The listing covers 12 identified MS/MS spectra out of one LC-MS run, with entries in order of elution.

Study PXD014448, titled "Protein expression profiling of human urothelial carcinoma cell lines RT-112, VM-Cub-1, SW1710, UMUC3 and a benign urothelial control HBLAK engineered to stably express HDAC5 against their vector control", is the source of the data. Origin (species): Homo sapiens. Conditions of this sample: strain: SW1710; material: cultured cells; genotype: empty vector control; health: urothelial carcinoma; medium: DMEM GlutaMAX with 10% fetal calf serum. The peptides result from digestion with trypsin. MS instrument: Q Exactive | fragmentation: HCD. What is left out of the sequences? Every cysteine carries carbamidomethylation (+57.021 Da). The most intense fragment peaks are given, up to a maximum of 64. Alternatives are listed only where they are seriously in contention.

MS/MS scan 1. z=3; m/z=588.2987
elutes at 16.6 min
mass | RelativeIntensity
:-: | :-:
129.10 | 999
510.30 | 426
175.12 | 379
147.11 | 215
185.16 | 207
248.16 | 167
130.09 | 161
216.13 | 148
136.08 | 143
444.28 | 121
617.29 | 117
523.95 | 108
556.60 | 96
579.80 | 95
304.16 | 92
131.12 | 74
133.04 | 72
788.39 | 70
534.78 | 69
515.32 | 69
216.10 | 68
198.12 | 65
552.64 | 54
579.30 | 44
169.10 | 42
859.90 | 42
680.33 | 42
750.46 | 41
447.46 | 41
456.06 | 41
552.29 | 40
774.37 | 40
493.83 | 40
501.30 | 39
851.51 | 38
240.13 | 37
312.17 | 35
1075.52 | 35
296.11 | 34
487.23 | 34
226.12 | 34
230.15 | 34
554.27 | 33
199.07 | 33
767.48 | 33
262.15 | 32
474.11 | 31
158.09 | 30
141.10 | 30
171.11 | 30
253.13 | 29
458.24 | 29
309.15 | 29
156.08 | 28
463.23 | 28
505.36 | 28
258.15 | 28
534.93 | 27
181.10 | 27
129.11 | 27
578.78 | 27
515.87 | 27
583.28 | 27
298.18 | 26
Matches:
* SKETNKTDNTEAPVTK (0.90)
Monoisotopic mass: 1761.8745 Da
Protein: Sodium-dependent phosphate transport protein 2B (SLC34A2, O95436)
Observed mass: 1761.874 Da
Ion assignments: 129.10: y(1)-H2O | 130.09: y(1)-NH3 | 147.11: y(1) | 198.12: b(2)-H2O | 216.13: b(2) | 230.15: y(2)-H2O | 248.16: y(2) | 444.28: y(4) | 515.32: y(5) | 774.37: y(14)²⁺ | 1075.52: y(10)

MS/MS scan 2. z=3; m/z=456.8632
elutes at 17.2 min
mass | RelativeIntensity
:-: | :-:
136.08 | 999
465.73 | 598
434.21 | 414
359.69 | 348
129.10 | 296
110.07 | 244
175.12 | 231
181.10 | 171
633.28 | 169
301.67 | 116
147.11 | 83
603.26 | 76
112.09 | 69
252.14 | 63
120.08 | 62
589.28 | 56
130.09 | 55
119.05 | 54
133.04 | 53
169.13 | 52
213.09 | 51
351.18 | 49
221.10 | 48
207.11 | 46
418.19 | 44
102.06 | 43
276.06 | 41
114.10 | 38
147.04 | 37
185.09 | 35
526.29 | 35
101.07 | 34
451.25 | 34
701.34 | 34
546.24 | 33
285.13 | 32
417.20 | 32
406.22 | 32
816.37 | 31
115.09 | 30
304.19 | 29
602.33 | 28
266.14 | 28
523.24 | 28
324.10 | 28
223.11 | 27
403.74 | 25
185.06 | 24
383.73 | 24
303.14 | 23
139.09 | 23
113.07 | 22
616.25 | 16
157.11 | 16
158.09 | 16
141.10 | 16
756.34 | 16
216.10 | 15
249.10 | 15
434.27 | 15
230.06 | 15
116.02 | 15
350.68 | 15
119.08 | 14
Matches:
* YCDPDSYHRR (0.99)
Monoisotopic mass: 1367.5677 Da
Protein: Splicing factor U2AF 65 kDa subunit (U2AF2, P26368)
Observed mass: 1367.568 Da
Ion assignments: 110.07: Imm-H | 112.09: Imm-R-NH3 | 133.04: Imm-C(cam) | 136.08: Imm-Y | 157.11: y(1)-H2O | 158.09: y(1)-NH3 | 175.12: y(1) | 185.09: int(DP-CO) | 213.09: int(DP) | 276.06: int(CD) | 324.10: b(2) | 350.68: y(5)-H2O²⁺ | 351.18: y(5)-NH3²⁺ | 359.69: y(5)²⁺ | 451.25: y(3)-NH3 | 465.73: y(7)²⁺ | 523.24: y(8)²⁺ | 603.26: y(9)²⁺ | 701.34: y(5)-NH3 | 756.34: int(PDSYHR) | 816.37: y(6)-NH3

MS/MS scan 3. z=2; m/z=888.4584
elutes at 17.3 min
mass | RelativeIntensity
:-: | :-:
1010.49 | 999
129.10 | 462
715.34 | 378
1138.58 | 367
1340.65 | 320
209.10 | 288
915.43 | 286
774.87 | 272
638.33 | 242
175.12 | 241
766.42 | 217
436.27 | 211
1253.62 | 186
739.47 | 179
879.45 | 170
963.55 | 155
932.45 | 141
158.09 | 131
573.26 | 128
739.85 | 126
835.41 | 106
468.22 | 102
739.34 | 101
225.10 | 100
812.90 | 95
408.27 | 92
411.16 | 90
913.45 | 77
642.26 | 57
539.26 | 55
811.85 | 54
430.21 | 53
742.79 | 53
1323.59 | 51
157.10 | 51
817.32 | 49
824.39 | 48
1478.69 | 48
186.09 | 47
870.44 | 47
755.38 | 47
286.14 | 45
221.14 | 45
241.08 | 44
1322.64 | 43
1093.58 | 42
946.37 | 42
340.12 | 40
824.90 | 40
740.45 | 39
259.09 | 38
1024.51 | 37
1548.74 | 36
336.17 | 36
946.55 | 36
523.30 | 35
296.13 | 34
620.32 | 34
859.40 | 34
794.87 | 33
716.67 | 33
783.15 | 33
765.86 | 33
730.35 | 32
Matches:
* KVAHSDKPGSTSTASFR (0.90)
Monoisotopic mass: 1774.8962 Da
Protein: Vesicle-associated membrane protein-associated protein A (VAPA, Q9P0L0)
Observed mass: 1774.902 Da
Ion assignments: 158.09: y(1)-NH3 | 175.12: y(1) | 209.10: int(AH) | 225.10: int(HS) | 296.13: int(AHS) | 340.12: int(HSD) | 408.27: a(4) | 411.16: int(AHSD) | 436.27: b(4) | 468.22: int(HSDK) | 523.30: b(5) | 620.32: b(6)-H2O | 638.33: b(6) | 730.35: y(14)-H2O²⁺ | 765.86: y(15)-H2O²⁺ | 766.42: b(7) | 774.87: y(15)²⁺ | 879.45: precursor-H2O²⁺ | 913.45: y(9) | 1010.49: y(10) | 1138.58: y(11) | 1253.62: y(12) | 1322.64: y(13)-H2O | 1340.65: y(13) | 1548.74: y(15)

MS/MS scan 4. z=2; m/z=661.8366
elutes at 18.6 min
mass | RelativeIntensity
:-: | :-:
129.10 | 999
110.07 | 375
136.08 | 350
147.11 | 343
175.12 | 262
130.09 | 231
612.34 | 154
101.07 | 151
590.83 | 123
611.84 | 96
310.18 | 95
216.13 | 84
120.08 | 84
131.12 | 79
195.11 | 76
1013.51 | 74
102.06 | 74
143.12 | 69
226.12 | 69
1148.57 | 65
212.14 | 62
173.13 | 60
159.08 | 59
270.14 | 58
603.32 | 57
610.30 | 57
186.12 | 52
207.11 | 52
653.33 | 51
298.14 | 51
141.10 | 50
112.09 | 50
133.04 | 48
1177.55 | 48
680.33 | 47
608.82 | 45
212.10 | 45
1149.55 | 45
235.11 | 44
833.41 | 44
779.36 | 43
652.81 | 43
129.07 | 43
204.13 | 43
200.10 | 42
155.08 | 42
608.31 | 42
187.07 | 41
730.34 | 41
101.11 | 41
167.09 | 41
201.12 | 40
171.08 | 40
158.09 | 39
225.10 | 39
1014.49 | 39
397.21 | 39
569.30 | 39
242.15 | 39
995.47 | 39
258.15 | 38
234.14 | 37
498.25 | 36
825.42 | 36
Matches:
* AGQERPSVTSYK (0.90)
Monoisotopic mass: 1321.6626 Da
Protein: Anaphase-promoting complex subunit 7 (ANAPC7, Q9UJX3)
Observed mass: 1321.659 Da
Ion assignments: 101.07: a(2) | 101.11: Imm-K | 102.06: Imm-E | 112.09: Imm-R-NH3 | 129.07: b(2) | 129.10: y(1)-H2O | 130.09: y(1)-NH3 | 136.08: Imm-Y | 147.11: y(1) | 310.18: y(2) | 397.21: y(3) | 498.25: y(4) | 653.33: precursor-NH3²⁺ | 825.42: b(8) | 1013.51: b(10)

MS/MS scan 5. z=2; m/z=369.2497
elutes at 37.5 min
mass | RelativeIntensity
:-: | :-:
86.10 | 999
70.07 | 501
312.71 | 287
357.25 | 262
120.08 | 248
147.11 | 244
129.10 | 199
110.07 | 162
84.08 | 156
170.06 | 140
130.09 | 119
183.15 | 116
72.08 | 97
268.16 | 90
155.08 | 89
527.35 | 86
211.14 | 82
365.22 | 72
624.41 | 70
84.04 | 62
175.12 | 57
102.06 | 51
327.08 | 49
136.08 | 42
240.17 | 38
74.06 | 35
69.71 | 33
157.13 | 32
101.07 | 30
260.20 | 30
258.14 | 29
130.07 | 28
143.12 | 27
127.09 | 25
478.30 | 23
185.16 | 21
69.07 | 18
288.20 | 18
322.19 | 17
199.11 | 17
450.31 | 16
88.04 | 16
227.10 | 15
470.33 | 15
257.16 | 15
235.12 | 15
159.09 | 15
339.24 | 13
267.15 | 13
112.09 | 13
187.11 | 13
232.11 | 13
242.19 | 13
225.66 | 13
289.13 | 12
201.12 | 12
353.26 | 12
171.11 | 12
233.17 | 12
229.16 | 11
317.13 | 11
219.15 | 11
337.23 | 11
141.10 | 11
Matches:
* LPGIPIK (0.99)
Monoisotopic mass: 736.4847 Da
Protein: Polyribonucleotide nucleotidyltransferase 1, mitochondrial (PNPT1, Q8TCS8)
Observed mass: 736.485 Da
Ion assignments: 70.07: Imm-P | 84.08: Imm-K-NH3 | 86.10: Imm-L/I | 127.09: int(PG-CO) | 129.10: y(1)-H2O | 130.09: y(1)-NH3 | 143.12: int(GI-CO) | 147.11: y(1) | 155.08: int(PG) | 171.11: int(GI) | 183.15: a(2) | 211.14: b(2) | 240.17: a(3) | 242.19: y(2)-H2O | 260.20: y(2) | 268.16: b(3) | 312.71: y(6)²⁺ | 339.24: y(3)-H2O | 357.25: y(3) | 365.22: int(PGIP) | 450.31: a(5) | 470.33: y(4) | 478.30: b(5) | 527.35: y(5) | 624.41: y(6)

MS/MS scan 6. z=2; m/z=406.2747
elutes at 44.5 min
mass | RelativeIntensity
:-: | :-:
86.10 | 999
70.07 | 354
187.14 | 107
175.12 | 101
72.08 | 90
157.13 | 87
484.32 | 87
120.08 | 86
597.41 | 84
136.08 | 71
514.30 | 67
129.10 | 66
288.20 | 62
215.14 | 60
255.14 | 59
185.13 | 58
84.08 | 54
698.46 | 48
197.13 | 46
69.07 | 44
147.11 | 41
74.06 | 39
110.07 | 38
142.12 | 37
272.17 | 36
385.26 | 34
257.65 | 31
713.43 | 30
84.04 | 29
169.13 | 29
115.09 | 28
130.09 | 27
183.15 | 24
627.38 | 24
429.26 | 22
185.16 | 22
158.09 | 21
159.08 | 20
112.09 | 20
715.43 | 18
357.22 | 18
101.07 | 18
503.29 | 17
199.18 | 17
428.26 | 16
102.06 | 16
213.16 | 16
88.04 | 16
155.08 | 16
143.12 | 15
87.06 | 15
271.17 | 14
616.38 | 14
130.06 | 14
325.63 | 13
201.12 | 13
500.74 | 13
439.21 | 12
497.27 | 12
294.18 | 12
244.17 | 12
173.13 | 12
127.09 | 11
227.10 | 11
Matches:
* ITIVIPR (0.99)
Monoisotopic mass: 810.5327 Da
Protein: Reelin (RELN, P78509)
Observed mass: 810.535 Da
Ion assignments: 70.07: Imm-P | 72.08: Imm-V | 74.06: Imm-T | 86.10: Imm-L/I | 112.09: Imm-R-NH3 | 158.09: y(1)-NH3 | 175.12: y(1) | 185.16: int(IV-CO) | 187.14: a(2) | 197.13: b(2)-H2O | 213.16: int(IV) | 215.14: b(2) | 255.14: y(2)-NH3 | 272.17: y(2) | 385.26: y(3) | 484.32: y(4) | 597.41: y(5) | 698.46: y(6)

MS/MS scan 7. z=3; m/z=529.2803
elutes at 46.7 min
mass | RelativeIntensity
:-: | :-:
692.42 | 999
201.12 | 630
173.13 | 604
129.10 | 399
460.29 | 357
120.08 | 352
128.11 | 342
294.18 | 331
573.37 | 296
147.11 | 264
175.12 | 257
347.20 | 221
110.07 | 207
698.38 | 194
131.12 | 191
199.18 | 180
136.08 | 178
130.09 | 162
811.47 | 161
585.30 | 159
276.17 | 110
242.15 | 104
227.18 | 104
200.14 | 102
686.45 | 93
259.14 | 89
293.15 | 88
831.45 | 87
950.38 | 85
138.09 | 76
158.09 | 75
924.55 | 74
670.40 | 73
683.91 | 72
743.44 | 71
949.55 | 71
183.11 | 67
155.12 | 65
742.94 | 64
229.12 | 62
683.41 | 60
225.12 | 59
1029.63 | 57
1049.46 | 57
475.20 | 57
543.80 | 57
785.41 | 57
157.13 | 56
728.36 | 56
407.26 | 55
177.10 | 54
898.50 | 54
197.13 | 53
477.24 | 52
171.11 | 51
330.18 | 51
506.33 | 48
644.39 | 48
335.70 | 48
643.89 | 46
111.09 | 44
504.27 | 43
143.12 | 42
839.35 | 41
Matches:
* LQEEHSLQDVIFK (0.99)
Monoisotopic mass: 1584.8148 Da
Protein: Endoplasmic reticulum-Golgi intermediate compartment protein 2 (ERGIC2, Q96RQ1)
Observed mass: 1584.819 Da
Ion assignments: 110.07: Imm-H | 120.08: Imm-F | 129.10: y(1)-H2O | 130.09: y(1)-NH3 | 147.11: y(1) | 225.12: b(2)-NH3 | 242.15: b(2) | 294.18: y(2) | 407.26: y(3) | 506.33: y(4) | 543.80: y(9)²⁺ | 728.36: y(12)-NH3²⁺
Looks chimeric with: VTPTRTEIIILATR (3+), giving 175.12: y(1) | 201.12: b(2) | 276.17: y(2) | 347.20: y(3) | 460.29: y(4) | 573.37: y(5) | 686.45: y(6) | 785.41: b(7) | 898.50: b(8) | 1029.63: y(9)

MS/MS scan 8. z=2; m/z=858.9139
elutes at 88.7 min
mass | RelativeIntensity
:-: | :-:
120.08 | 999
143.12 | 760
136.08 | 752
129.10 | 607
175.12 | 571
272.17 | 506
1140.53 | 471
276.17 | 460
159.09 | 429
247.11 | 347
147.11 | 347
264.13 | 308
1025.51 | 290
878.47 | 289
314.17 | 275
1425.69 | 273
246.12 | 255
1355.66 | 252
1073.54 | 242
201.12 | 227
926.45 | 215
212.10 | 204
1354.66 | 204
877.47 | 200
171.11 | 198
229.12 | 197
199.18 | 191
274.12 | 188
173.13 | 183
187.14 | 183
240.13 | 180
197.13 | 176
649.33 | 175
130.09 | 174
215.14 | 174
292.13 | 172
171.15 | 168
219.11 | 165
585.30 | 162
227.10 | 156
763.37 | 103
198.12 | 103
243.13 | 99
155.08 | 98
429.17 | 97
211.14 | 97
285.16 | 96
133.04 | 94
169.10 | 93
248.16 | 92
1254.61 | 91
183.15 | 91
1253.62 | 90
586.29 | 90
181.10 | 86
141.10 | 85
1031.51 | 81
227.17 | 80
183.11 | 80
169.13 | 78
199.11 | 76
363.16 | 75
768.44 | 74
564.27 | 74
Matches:
* QYATLDVYNPFETR (0.99)
Monoisotopic mass: 1715.8155 Da
Protein: Secretory carrier-associated membrane protein 3 (SCAMP3, O14828)
Observed mass: 1715.813 Da
Ion assignments: 120.08: Imm-F | 136.08: Imm-Y | 175.12: y(1) | 264.13: a(2) | 274.12: b(2)-H2O | 276.17: y(2) | 292.13: b(2) | 363.16: b(3) | 649.33: y(5) | 763.37: y(6) | 926.45: y(7) | 1025.51: y(8) | 1140.53: y(9) | 1253.62: y(10) | 1354.66: y(11) | 1355.66: y(11) iso1 | 1425.69: y(12)

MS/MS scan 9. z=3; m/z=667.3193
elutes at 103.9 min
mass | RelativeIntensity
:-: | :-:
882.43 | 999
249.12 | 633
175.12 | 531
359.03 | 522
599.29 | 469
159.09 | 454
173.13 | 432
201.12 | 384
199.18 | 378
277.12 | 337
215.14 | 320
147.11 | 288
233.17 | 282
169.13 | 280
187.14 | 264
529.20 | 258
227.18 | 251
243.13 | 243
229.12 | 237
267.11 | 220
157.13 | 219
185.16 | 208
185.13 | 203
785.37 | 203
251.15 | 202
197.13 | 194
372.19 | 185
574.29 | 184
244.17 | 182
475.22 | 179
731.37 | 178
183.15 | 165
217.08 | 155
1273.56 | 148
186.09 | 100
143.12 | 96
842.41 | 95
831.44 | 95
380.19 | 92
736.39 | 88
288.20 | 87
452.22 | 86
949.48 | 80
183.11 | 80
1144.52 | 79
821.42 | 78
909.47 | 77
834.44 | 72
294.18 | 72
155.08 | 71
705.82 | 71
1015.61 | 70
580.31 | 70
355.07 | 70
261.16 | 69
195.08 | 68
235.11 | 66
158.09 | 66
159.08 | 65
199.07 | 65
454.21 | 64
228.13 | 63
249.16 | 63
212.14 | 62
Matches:
* FESIIHEFDPWFNYR (0.99)
Monoisotopic mass: 1998.9264 Da
Protein: Dolichyl-diphosphooligosaccharide--protein glycosyltransferase subunit STT3B (STT3B, Q8TCJ2)
Observed mass: 1998.936 Da
Ion assignments: 158.09: y(1)-NH3 | 159.09: Imm-W | 175.12: y(1) | 249.12: a(2) | 277.12: b(2) | 380.19: int(IHE) | 452.22: y(3) | 529.20: int(HEFD) | 599.29: y(4) | 705.82: y(10)²⁺ | 785.37: y(5) | 882.43: y(6) | 1144.52: y(8) | 1273.56: y(9)

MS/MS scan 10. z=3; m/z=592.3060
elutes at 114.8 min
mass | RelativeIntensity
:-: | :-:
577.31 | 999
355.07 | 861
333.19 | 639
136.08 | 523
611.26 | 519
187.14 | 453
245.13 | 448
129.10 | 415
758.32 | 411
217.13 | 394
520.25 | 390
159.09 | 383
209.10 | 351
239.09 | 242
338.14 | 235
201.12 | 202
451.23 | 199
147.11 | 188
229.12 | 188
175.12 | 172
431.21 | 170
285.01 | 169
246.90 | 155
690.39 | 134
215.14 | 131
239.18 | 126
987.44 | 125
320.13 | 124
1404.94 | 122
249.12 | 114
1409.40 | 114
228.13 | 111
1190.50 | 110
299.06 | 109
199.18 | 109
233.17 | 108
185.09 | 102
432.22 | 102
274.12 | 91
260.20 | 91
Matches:
* HAELCFLDVIPFWK (0.99)
Monoisotopic mass: 1773.8912 Da
Protein: DNA dC->dU-editing enzyme APOBEC-3G (APOBEC3G, Q9HC16)
Observed mass: 1773.896 Da
Ion assignments: 129.10: y(1)-H2O | 147.11: y(1) | 159.09: Imm-W | 209.10: b(2) | 320.13: b(3)-H2O | 333.19: y(2) | 338.14: b(3) | 431.21: int(PFW) | 451.23: b(4) | 577.31: y(4) | 611.26: b(5) | 690.39: y(5) | 758.32: b(6)

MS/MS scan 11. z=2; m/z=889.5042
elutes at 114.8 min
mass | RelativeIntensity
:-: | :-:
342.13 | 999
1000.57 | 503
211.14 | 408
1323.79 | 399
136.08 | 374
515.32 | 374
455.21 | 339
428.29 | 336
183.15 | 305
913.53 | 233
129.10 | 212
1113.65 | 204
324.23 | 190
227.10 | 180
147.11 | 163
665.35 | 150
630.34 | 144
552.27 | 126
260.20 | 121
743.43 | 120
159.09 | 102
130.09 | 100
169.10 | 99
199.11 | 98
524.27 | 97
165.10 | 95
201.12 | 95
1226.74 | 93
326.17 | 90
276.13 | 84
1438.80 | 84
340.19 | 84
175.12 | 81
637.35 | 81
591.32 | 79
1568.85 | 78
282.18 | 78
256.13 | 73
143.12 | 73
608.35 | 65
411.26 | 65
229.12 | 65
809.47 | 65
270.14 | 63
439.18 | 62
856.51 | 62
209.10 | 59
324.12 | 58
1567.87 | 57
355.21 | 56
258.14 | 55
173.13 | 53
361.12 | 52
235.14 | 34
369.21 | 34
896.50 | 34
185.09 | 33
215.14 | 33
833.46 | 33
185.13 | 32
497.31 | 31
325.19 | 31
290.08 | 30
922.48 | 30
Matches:
* LPEDPLLSGLLDSPALK (0.99)
Monoisotopic mass: 1776.9873 Da
Protein: Fatty acid synthase (FASN, P49327)
Observed mass: 1776.994 Da
Ion assignments: 129.10: y(1)-H2O | 130.09: y(1)-NH3 | 147.11: y(1) | 169.10: int(PA) | 173.13: int(LS-CO) | 183.15: a(2) | 185.09: int(SP) | 185.13: int(AL) | 199.11: int(PE-CO) | 201.12: int(LS) | 211.14: b(2) | 227.10: int(PE) | 229.12: int(LD) | 256.13: int(SPA) | 258.14: int(LSG) | 260.20: y(2) | 282.18: int(PAL) | 324.12: int(PED-H2O) | 324.23: int(PLL) | 326.17: int(DPL) | 340.19: b(3) | 342.13: int(PED) | 369.21: int(SPAL) | 411.26: y(4)-NH3 | 428.29: y(4) | 439.18: int(PEDP) | 455.21: b(4) | 497.31: y(5)-H2O | 515.32: y(5) | 524.27: a(5) | 552.27: b(5) | 630.34: y(6) | 665.35: b(6) | 743.43: y(7) | 856.51: y(8) | 896.50: y(9)-NH3 | 913.53: y(9) | 922.48: b(9) | 1000.57: y(10) | 1113.65: y(11) | 1226.74: y(12) | 1323.79: y(13) | 1438.80: y(14)

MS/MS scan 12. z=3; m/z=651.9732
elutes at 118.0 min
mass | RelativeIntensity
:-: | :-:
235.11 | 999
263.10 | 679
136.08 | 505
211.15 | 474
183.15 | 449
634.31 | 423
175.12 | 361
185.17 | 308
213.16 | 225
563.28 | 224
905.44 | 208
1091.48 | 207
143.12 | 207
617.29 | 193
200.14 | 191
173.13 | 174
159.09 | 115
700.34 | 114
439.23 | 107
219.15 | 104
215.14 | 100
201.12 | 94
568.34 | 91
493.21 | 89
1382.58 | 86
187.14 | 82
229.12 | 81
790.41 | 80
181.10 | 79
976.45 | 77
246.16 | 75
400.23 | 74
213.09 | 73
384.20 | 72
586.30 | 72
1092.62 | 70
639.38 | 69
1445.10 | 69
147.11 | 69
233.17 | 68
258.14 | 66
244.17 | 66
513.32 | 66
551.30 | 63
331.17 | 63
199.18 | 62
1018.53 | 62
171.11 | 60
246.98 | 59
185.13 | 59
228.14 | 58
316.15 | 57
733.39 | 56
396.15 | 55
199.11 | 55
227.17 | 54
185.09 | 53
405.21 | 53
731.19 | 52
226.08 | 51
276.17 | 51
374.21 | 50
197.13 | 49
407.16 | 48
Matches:
* DFVPLYQDFENFYTR (0.99)
Monoisotopic mass: 1952.8945 Da
Protein: Serine palmitoyltransferase 3 (SPTLC3, Q9NUV7)
Observed mass: 1952.898 Da
Ion assignments: 136.08: Imm-Y | 175.12: y(1) | 235.11: a(2) | 263.10: b(2) | 276.17: y(2) | 374.21: int(PLY) | 405.21: int(LYQ) | 407.16: int(YQD) | 439.23: y(3) | 586.30: y(4) | 617.29: int(PLYQD) | 700.34: y(5) | 976.45: y(7) | 1091.48: y(8)